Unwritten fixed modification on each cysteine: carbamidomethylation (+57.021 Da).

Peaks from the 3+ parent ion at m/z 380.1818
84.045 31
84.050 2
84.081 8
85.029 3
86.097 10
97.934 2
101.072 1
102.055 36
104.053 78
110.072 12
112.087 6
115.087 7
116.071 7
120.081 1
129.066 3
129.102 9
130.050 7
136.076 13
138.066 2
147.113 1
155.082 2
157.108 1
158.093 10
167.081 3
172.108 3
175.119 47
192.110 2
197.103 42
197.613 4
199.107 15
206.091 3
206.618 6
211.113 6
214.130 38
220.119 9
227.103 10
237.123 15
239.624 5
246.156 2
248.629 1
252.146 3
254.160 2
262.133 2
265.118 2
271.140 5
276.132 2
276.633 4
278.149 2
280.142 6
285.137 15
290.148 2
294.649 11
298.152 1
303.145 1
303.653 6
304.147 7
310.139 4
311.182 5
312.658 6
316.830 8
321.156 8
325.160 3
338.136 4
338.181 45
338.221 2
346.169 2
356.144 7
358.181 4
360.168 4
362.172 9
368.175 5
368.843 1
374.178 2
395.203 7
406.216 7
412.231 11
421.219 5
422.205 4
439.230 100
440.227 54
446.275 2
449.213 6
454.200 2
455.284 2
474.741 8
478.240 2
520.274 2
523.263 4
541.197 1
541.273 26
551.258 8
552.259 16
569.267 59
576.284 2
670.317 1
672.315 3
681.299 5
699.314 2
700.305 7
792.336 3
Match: GRPEEMTYR - 99%
Explained intensity: 75% | Cleavages seen: 7 of 8 | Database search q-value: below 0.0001 | Order taken from the database: G1-R2
Peak annotations:
- immonium E-H2O, 84.045
- immonium E, 102.055
- immonium M, 104.053
- immonium R-NH3, 112.087
- immonium Y, 136.076
- y1-H2O, 157.108
- y1-NH3, 158.093
- y1, 175.119
- b2-NH3, 197.103
- PE-CO internal, 199.107
- y3-H2O 2+, 211.113
- b2, 214.130
- y3 2+, 220.119
- PE internal, 227.103
- TY-CO internal, 237.123
- RP internal, 254.160
- TY internal, 265.118
- b5-H2O 2+, 276.132
- y4-H2O 2+, 276.633
- b5 2+, 285.137
- b3, 311.182
- y2-NH3, 321.156
- PEE-H2O internal, 338.136
- y2, 338.181
- PEE internal, 356.144
- prec-H2O 3+, 374.178
- a4, 412.231
- y3-H2O, 421.219
- y3-NH3, 422.205
- y3, 439.230
- b4, 440.227
- y7-H2O 2+, 454.200
- a5, 541.273
- b5-H2O, 551.258
- y4-H2O, 552.259
- b5, 569.267
- a6, 672.315
- y5-H2O, 681.299
- y5, 699.314
- b6, 700.305

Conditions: Sample source (organism): Nematostella vectensis. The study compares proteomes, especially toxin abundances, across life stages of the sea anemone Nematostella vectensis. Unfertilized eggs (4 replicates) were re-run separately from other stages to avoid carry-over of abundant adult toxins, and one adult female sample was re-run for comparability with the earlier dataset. Digested with trypsin. Measured on Q Exactive (HCD).